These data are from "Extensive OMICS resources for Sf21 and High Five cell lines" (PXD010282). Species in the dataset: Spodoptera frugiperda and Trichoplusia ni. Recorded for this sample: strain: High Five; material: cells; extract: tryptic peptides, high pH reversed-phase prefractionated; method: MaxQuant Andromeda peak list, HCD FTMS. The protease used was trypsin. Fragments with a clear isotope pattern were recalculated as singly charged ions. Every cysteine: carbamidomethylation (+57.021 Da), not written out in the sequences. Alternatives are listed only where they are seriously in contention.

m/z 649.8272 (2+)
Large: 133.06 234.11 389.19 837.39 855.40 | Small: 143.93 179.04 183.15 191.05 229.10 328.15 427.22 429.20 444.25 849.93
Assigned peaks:
m/z 133.06: y1
m/z 234.11: y2
m/z 444.25: y4
m/z 328.15: b3
m/z 429.20: b4
m/z 855.40: b8
m/z 427.22: y4-NH3
m/z 837.39: b8-H2O
Best hit: TPETPVTEPITN
Estimated confidence: 90%
Alternatives: -
Chemical formula: C56H91N13O22
Mass error: -0.2 ppm
Matched intensity: 68%
Bond coverage: 5 of 11
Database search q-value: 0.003
Specificity: one end was not made by the enzyme
Order not fixed by the main ion series: T1-E3, P5-E8, P9-I10